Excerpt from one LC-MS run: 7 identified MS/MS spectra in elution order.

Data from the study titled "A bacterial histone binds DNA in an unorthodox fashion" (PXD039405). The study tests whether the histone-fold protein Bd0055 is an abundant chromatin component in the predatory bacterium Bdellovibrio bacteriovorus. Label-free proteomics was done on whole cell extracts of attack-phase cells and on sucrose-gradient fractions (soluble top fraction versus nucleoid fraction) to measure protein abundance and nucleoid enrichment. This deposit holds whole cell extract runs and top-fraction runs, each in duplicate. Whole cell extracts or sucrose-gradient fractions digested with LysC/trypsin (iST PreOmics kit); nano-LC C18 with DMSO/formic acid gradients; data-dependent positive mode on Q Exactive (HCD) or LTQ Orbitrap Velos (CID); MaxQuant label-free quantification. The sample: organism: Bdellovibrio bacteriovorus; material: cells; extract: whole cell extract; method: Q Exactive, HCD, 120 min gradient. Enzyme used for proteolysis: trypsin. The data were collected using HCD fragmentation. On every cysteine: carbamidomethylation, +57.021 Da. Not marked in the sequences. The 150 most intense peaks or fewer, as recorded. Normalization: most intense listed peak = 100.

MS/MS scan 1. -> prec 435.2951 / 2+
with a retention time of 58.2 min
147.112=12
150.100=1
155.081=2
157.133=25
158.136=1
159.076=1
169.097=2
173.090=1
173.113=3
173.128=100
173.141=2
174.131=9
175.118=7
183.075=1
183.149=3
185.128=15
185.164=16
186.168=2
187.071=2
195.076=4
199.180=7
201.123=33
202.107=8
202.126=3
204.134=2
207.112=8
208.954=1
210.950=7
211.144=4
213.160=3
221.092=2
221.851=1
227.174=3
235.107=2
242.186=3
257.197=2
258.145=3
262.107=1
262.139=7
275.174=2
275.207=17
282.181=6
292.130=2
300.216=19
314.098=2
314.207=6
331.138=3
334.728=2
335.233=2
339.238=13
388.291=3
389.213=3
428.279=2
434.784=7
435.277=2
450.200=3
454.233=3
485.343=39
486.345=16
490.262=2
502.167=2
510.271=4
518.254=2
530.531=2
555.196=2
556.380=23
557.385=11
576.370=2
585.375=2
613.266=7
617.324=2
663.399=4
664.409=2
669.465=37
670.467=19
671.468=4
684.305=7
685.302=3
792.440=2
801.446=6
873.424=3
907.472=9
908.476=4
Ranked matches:
1) SLLAPLKK (0.99)
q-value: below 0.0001
Marked peaks: y1 at 147.112; y2 at 275.207; y3 at 388.291; y4 at 485.343; y5 at 556.380; y6 at 669.465; b2 at 201.123; b3 at 314.207; y2-H2O at 257.197; a2 at 173.128; int(LA-CO) at 157.133; int(AP) at 169.097; int(PL-CO) at 183.149; int(LA) at 185.128; int(LL-CO) at 199.180; int(PL) at 211.144; int(LL) at 227.174; int(LK) at 242.186; int(LAP) at 282.181; int(PLK) at 339.238; int(LA-CO) isotope at 158.136; a2 isotope at 174.131; b2 isotope at 202.126; y4 isotope at 486.345; y5 isotope at 557.385; y6 isotope at 670.467; y6 2nd isotope at 671.468
Another precursor seems to contribute: VLLADESSTIKK (3+), giving b2 at 213.160; y5 at 576.370; y6 at 663.399; y7 at 792.440; y8 at 907.472

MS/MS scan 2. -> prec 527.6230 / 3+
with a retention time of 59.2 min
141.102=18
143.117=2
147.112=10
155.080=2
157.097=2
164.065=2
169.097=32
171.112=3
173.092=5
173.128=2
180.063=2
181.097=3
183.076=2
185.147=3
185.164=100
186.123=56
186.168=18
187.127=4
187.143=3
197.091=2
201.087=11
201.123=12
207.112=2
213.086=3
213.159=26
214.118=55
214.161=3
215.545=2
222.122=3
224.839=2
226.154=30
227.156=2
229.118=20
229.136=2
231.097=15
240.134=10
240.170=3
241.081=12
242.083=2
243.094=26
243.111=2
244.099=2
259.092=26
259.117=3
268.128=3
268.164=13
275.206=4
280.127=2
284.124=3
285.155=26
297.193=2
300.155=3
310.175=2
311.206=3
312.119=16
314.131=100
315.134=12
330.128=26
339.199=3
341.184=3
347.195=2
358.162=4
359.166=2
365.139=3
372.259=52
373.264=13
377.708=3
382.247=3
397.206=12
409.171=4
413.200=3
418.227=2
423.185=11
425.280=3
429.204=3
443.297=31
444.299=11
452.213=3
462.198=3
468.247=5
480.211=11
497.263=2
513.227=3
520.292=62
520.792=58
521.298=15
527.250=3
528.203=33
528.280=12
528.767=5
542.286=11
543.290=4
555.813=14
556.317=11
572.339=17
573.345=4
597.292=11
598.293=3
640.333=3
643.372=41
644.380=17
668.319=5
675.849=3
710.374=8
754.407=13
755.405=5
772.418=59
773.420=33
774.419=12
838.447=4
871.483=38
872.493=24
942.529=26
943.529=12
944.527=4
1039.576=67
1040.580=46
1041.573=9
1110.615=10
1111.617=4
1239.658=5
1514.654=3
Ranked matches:
1) LVEEAPAVEAEAPKK (0.99)
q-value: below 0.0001
Marked peaks: y1 at 147.112; y2 at 275.206; y3 at 372.259; y4 at 443.297; y5 at 572.339; y6 at 643.372; y7 at 772.418; y8 at 871.483; y9 at 942.529; y10 at 1039.576; y10++ at 520.292; y11 at 1110.615; y11++ at 555.813; y12 at 1239.658; b2 at 213.159; b5 at 542.286; b7 at 710.374; y7-H2O at 754.407; y7-H2O++ at 377.708; y13-H2O++ at 675.849; a2 at 185.164; int(AP-CO) at 141.102; int(AV-CO) at 143.117; int(AP) at 169.097; int(AV) at 171.112; int(EA-CO) at 173.092; int(EA-H2O) at 183.076; int(EA) at 201.087; int(VE-CO) at 201.123; int(PK) at 226.154; int(VE) at 229.118; int(EE-CO) at 231.097; int(APA) at 240.134; int(EE-H2O) at 241.081; int(EE) at 259.092; int(PAV) at 268.164; int(APK) at 297.193; int(AVE) at 300.155; int(EEA-H2O) at 312.119; int(EEA) at 330.128; int(APAV) at 339.199; int(VEE) at 358.162; int(PAVE) at 397.206; int(PAVEA) at 468.247; a2 isotope at 186.168; b2 isotope at 214.161; int(PK) isotope at 227.156; int(EE-H2O) isotope at 242.083; int(VEE) isotope at 359.166; y3 isotope at 373.264; y4 isotope at 444.299; y10++ isotope at 520.792; y10++ 2nd isotope at 521.298; b5 isotope at 543.290; y11++ isotope at 556.317; y5 isotope at 573.345; y6 isotope at 644.380; y7-H2O isotope at 755.405; y7 isotope at 773.420; y7 2nd isotope at 774.419; y8 isotope at 872.493; y9 isotope at 943.529; y9 2nd isotope at 944.527; y10 isotope at 1040.580; y11 isotope at 1111.617

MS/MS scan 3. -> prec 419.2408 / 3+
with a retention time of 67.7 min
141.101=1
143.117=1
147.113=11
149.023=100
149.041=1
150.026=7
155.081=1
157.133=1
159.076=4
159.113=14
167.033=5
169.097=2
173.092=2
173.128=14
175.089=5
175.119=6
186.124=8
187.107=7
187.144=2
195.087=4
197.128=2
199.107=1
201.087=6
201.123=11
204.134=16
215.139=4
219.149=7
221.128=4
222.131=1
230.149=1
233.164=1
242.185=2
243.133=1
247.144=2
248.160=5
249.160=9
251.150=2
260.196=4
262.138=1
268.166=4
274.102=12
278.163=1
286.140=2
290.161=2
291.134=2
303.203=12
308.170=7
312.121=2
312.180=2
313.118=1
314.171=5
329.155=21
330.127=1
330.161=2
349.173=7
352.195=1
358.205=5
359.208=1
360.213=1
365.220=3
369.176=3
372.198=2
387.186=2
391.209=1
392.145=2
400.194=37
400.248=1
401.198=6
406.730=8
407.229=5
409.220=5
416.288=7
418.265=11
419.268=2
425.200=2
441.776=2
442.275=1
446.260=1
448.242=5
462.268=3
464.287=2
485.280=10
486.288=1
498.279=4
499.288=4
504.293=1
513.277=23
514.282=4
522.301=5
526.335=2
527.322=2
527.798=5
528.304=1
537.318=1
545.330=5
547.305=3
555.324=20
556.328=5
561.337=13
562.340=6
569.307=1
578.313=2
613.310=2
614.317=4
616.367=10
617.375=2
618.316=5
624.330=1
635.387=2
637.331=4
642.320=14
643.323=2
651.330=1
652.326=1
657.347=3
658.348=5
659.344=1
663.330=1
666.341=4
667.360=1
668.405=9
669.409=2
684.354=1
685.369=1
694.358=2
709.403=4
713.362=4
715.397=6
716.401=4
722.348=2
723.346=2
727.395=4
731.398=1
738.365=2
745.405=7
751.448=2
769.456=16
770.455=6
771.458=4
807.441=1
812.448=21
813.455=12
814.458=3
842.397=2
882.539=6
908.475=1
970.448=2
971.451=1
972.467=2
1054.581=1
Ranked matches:
1) MALKPPAVVSDK (0.90)
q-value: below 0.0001
Marked peaks: y1 at 147.113; y2 at 262.138; y3 at 349.173; y3++ at 175.089; y4 at 448.242; y5 at 547.305; y7 at 715.397; y7++ at 358.205; y8 at 812.448; y8++ at 406.730; y10++ at 527.322; b7 at 709.403; y9-NH3++ at 462.268; y8++ isotope at 407.229; y7 isotope at 716.401; y8 isotope at 813.455; y8 2nd isotope at 814.458
Another precursor seems to contribute: VTGDLTIHGITK (3+), giving b2 at 201.123; y2 at 248.160; y4 at 418.265; y5 at 555.324; y6 at 668.405; y7 at 769.456; y8 at 882.539; y10 at 1054.581

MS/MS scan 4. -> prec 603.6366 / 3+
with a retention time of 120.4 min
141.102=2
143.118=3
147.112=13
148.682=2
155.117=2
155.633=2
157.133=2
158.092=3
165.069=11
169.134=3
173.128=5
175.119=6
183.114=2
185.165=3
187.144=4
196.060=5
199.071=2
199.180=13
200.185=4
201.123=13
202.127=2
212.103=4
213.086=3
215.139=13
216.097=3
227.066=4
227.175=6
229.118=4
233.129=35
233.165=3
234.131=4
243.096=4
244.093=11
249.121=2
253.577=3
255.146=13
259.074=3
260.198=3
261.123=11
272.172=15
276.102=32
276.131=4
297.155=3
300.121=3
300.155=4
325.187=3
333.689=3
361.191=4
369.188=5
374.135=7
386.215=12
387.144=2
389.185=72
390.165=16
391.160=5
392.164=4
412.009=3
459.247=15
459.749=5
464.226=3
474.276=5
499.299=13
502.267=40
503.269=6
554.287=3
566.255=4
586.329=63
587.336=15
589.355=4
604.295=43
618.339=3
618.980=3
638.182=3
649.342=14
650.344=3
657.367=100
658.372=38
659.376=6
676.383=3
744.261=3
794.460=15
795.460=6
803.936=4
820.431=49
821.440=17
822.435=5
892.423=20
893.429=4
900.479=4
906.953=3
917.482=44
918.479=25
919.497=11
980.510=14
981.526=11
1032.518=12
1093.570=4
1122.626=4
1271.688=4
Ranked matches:
1) M[+15.9949]QIIFQDPYASLNPR (0.99)
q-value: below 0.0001
Marked peaks: y1 at 175.119; y2 at 272.172; y3 at 386.215; y4 at 499.299; y5 at 586.329; y6 at 657.367; y7 at 820.431; y8 at 917.482; y8++ at 459.247; y9 at 1032.518; b2 at 276.102; b3 at 389.185; b4 at 502.267; b5 at 649.342; b7 at 892.423; y1-NH3 at 158.092; y2-NH3 at 255.146; y3-NH3 at 369.188; b2-CH4SO at 212.103; b2-NH3 at 259.074; b3-CH4SO at 325.187; a3 at 361.191; a4 at 474.276; int(SL-CO) at 173.128; int(SL-H2O) at 183.114; int(II-CO) at 199.180; int(SL) at 201.123; int(DP) at 213.086; int(QD-CO) at 216.097; int(II) at 227.175; int(PY-CO) at 233.129; int(QD) at 244.093; int(PY) at 261.123; int(FQD) at 391.160; int(II-CO) isotope at 200.185; int(SL) isotope at 202.127; int(PY-CO) isotope at 234.131; y8++ isotope at 459.749; b4 isotope at 503.269; y5 isotope at 587.336; b5 isotope at 650.344; y6 isotope at 658.372; y6 2nd isotope at 659.376; y7 isotope at 821.440; b7 isotope at 893.429; y8 isotope at 918.479

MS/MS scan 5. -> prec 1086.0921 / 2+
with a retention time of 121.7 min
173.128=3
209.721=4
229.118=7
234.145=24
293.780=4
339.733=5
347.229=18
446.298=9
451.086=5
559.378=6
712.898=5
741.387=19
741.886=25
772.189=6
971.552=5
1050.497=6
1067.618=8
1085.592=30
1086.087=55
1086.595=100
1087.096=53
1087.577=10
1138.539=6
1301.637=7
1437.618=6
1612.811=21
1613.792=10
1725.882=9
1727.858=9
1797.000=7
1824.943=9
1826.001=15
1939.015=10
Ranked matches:
1) VEVLIDRIENENGMIVLSK (0.90)
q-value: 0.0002
Marked peaks: y2 at 234.145; y3 at 347.229; y4 at 446.298; y5 at 559.378; b2 at 229.118; b9 at 1067.618; b13++ at 741.387; b14 at 1612.811; b15 at 1725.882; b16 at 1824.943; y16-H2O at 1826.001; precursor++ at 1086.087; b13++ isotope at 741.886; precursor++ isotope at 1086.595; precursor++ 2nd isotope at 1087.096

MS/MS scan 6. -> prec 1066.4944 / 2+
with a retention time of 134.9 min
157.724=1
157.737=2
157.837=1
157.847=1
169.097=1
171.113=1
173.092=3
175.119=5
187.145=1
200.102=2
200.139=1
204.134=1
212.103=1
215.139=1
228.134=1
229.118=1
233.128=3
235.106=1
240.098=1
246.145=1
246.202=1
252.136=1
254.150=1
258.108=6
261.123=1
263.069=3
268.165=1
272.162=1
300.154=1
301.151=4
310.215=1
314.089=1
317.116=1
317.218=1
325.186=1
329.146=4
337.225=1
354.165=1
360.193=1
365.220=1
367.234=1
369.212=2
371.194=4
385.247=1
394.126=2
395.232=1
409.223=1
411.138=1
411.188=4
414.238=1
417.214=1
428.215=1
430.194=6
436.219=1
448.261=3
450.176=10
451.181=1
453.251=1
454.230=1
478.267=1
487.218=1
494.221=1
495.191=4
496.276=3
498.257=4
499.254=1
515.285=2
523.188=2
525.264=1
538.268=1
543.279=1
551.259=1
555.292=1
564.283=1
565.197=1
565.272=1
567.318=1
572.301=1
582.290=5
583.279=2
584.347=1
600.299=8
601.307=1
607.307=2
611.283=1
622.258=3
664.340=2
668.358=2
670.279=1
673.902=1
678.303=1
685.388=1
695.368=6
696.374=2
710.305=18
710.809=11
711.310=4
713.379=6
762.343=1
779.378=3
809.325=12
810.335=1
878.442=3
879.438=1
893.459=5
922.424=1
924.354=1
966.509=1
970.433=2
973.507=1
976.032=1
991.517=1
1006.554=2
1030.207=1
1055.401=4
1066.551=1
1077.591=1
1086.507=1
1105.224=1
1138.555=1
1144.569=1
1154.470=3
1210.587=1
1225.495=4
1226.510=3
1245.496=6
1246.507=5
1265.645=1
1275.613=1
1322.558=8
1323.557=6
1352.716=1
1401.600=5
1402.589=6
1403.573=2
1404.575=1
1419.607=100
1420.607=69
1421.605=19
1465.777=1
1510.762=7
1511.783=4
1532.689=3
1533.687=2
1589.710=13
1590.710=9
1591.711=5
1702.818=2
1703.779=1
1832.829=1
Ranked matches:
1) TAQELGLPPAVMDMIDCDR (0.99)
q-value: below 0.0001
Marked peaks: y1 at 175.119; y3 at 450.176; y4 at 565.197; y6 at 809.325; y7 at 924.354; y8 at 1055.401; y9 at 1154.470; y10 at 1225.495; y11 at 1322.558; y12 at 1419.607; y12++ at 710.305; y13 at 1532.689; y14 at 1589.710; b2 at 173.092; b3 at 301.151; b4 at 430.194; b5 at 543.279; b6 at 600.299; b7 at 713.379; b11 at 1077.591; y12-H2O at 1401.600; y12-NH3 at 1402.589; b5-H2O at 525.264; b6-H2O at 582.290; b6-NH3 at 583.279; b7-H2O at 695.368; a5 at 515.285; a6 at 572.301; a7 at 685.388; int(PA) at 169.097; int(LG) at 171.113; int(AQ) at 200.102; int(ID) at 229.118; int(QE-H2O) at 240.098; int(QE) at 258.108; int(GLP) at 268.165; int(ELG) at 300.154; int(AQE) at 329.146; int(GLPP) at 365.220; int(QEL) at 371.194; int(QELG) at 428.215; int(PPAVMD) at 611.283; y3 isotope at 451.181; b6 isotope at 601.307; b7-H2O isotope at 696.374; y12++ isotope at 710.809; y12++ 2nd isotope at 711.310; y6 isotope at 810.335; y11 isotope at 1323.557; y12 isotope at 1420.607; y12 2nd isotope at 1421.605; y13 isotope at 1533.687; y14 isotope at 1590.710; y14 2nd isotope at 1591.711

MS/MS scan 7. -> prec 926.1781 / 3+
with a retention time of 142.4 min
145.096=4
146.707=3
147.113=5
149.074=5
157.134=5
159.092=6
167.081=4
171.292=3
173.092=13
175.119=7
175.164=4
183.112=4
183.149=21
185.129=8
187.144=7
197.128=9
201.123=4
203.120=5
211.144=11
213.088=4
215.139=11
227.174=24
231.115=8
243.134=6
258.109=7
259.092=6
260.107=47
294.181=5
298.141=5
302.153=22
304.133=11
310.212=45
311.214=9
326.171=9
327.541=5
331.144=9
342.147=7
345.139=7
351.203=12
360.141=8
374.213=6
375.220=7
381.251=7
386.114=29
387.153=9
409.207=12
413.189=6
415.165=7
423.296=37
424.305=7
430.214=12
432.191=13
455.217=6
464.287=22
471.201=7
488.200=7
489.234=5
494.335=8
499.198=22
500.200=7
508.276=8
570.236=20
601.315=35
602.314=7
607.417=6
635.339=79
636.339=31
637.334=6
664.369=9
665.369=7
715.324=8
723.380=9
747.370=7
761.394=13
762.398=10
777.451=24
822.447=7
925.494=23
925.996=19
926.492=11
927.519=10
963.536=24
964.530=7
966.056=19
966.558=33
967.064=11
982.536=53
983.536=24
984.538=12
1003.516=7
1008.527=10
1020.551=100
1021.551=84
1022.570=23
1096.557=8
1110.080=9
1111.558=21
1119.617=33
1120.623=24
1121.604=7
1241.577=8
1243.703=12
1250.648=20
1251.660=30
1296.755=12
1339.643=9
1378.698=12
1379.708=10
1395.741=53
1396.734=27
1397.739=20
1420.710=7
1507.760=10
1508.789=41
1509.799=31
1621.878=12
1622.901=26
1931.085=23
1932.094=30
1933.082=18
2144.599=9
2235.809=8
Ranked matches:
1) TAMQMVAIPIVIIGNLEPHIPYLDK (0.99)
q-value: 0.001
Marked peaks: y1 at 147.113; y3 at 375.220; y5 at 635.339; y8 at 982.536; y9 at 1111.558; y12 at 1395.741; y13 at 1508.789; y14 at 1621.878; y17 at 1931.085; y17++ at 966.056; b2 at 173.092; b3 at 304.133; b4 at 432.191; y12-NH3 at 1378.698; b4-NH3 at 415.165; b7-H2O at 715.324; b12-NH3 at 1251.660; a2 at 145.096; int(MVA) at 302.153; int(PIV) at 310.212; int(AMQ) at 331.144; int(VAIP) at 381.251; int(IPIV) at 423.296; int(QMVA) at 430.214; int(PYLD) at 489.234; int(PIV) isotope at 311.214; y5 isotope at 636.339; y17++ isotope at 966.558; y17++ 2nd isotope at 967.064; y8 isotope at 983.536; y8 2nd isotope at 984.538; y12-NH3 isotope at 1379.708; y12 isotope at 1396.734; y12 2nd isotope at 1397.739; y13 isotope at 1509.799; y17 isotope at 1932.094; y17 2nd isotope at 1933.082